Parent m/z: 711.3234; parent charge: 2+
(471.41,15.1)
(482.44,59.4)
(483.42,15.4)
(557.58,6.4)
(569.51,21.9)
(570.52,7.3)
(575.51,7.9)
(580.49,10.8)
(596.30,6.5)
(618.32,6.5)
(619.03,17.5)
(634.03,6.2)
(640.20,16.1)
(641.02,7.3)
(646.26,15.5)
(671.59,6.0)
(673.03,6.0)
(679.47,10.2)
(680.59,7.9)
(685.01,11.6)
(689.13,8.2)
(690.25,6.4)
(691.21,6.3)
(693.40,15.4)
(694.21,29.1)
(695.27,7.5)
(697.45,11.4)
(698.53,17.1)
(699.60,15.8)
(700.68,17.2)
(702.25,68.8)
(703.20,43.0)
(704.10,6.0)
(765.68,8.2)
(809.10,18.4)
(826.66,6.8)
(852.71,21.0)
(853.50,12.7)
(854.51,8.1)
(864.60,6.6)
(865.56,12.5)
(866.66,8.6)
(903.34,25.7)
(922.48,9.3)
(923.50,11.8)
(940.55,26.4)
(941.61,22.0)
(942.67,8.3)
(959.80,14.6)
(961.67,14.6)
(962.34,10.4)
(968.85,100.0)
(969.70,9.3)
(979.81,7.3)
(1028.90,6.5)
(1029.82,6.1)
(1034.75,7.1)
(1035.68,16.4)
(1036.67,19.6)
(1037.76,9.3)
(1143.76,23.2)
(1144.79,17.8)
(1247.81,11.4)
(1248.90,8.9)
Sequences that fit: {"FMDSDQESPPIR": "99%"}
Mods: none; Formula: C60H92N16O22S; Precursor mass error: +2.1 ppm; Protein match: Protein-serine/threonine kinase (SELMODRAFT_108744, D8RGP6); Species: Selaginella moellendorffii; Observed mass: 1420.632 Da; Stretches of unproven order: F1-M2, D3-S4, P9-I11
What each peak is: 482.44 [y4] | 569.51 [y5] | 698.53 [y6] | 826.66 [y7] | 941.61 [y8] | 471.41 [y8²⁺] | 1143.76 [y10] | 596.30 [b5] | 940.55 [b8] | 1247.81 [b11] | 922.48 [b8-H2O] | 923.50 [b8-NH3 or y8-H2O] | 702.25 [parent-H2O²⁺] | 483.42 [y4 isotope] | 570.52 [y5 isotope] | 942.67 [y8 isotope] | 1144.79 [y10 isotope] | 1248.90 [b11 isotope]

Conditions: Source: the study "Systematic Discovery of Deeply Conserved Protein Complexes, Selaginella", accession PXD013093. The sample derives from Selaginella moellendorffii. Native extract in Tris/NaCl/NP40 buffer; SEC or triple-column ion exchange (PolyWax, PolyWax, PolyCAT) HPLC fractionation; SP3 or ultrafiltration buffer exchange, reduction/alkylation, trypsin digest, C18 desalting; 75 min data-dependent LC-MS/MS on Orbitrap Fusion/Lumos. Conditions of this sample: run type: fraction series; material: green tissue; extract: native protein extract, size exclusion chromatography; fraction: SEC fraction 23. Proteolysis: trypsin. Measured on Orbitrap Fusion Lumos. Expect fragment mass errors of up to 0.5 m/z.